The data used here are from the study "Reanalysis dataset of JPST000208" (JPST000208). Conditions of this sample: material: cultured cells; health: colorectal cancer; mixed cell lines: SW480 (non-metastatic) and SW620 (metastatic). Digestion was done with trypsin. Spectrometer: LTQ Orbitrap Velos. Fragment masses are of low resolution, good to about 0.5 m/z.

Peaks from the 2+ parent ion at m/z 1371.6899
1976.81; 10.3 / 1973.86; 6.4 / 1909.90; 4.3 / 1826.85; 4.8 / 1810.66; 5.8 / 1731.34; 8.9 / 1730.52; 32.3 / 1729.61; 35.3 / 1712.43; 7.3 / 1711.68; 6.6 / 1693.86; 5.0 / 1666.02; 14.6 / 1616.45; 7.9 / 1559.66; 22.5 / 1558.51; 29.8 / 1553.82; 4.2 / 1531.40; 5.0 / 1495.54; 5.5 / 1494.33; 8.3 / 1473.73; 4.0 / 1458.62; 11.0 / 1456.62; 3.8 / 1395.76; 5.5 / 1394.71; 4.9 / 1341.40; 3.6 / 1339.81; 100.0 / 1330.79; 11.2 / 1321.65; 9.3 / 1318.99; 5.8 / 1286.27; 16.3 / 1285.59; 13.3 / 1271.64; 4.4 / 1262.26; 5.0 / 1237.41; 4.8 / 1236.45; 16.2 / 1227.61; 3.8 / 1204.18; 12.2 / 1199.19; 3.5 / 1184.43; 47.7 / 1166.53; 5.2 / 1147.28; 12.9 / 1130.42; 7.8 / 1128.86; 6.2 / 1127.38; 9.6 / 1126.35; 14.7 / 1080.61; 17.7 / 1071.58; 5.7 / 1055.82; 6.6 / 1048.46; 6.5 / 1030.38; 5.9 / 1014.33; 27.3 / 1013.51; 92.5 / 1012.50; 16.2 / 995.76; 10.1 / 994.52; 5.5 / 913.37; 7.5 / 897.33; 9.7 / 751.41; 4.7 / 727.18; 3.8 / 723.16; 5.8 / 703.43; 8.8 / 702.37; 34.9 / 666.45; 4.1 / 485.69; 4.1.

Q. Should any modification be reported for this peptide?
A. Yes. Modification list: oxidation on M14.

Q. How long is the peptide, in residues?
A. Number of residues: 25.

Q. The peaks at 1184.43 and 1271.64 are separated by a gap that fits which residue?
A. Delta = 87.21; match: serine (S) (residue mass 87.03).

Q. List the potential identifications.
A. VATPVDWKDGDSVM[Oxidation]VLPTIPEEEAK
ID confidence: high
Could also be: none in contention

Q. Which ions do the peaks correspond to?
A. 702.37 [y(6)]; 703.43 [y(6) M+1]; 751.41 [b(7)-H2O]; 897.33 [b(8)]; 994.52 [b(9)-H2O]; 1012.50 [b(9)]; 1013.51 [y(9)]; 1014.33 [y(9) M+1]; 1071.58 [y(19)-H2O²⁺]; 1080.61 [y(19)²⁺]; 1126.35 [y(10)]; 1127.38 [y(10) M+1]; 1166.53 [b(11)-H2O]; 1184.43 [b(11)]; 1236.45 [y(22)²⁺]; 1271.64 [b(12)]; 1558.51 [y(14)]; 1559.66 [y(14) M+1]; 1616.45 [b(15)]; 1711.68 [b(16)-H2O]; 1729.61 [b(16)]; 1826.85 [b(17)]; 1909.90 [b(18)-H2O]; 1973.86 [y(18)]

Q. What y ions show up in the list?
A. y6, y9, y10, y14, y18, y19 and y22.

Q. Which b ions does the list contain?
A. b8, b9, b11, b12, b15, b16 and b17.